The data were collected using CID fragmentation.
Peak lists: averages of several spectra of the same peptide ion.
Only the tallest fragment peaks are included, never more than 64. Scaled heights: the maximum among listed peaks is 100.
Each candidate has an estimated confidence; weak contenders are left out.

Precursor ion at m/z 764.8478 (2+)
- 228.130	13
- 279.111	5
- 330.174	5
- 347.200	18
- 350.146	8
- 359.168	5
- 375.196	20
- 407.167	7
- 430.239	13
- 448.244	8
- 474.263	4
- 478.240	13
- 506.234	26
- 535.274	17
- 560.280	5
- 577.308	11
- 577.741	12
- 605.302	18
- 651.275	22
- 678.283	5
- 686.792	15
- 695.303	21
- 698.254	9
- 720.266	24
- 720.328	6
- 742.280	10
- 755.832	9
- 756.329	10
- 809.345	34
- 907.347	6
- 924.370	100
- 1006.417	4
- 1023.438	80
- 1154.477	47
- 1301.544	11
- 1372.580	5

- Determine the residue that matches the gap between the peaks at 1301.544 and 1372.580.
  A gap of 71.036 fits alanine (A), residue mass 71.037.

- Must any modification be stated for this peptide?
  Yes. Modification list: carbamidomethylation on C9.

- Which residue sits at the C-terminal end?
  Arginine [R].

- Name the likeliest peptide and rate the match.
  GVAFMVDNC[Carbamidomethyl]STTAR, probability 99%

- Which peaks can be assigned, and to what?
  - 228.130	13 [b3]
- 279.111	5 [FM internal]
- 330.174	5 [y3-NH3]
- 347.200	18 [y3]
- 350.146	8 [AFM internal]
- 359.168	5 [unassigned]
- 375.196	20 [b4]
- 407.167	7 [unassigned]
- 430.239	13 [y4-H2O]
- 448.244	8 [y4]
- 474.263	4 [unassigned]
- 478.240	13 [a5]
- 506.234	26 [b5]
- 535.274	17 [y5]
- 560.280	5 [unassigned]
- 577.308	11 [a6]
- 577.741	12 [y10 2+]
- 605.302	18 [b6]
- 651.275	22 [y11 2+]
- 678.283	5 [y6-NH3]
- 686.792	15 [y12 2+]
- 695.303	21 [y6]
- 698.254	9 [unassigned]
- 720.266	24 [unassigned]
- 720.328	6 [b7]
- 742.280	10 [unassigned]
- 755.832	9 [prec-H2O 2+]
- 756.329	10 [prec-NH3 2+]
- 809.345	34 [y7]
- 907.347	6 [y8-NH3]
- 924.370	100 [y8]
- 1006.417	4 [y9-NH3]
- 1023.438	80 [y9]
- 1154.477	47 [y10]
- 1301.544	11 [y11]
- 1372.580	5 [y12]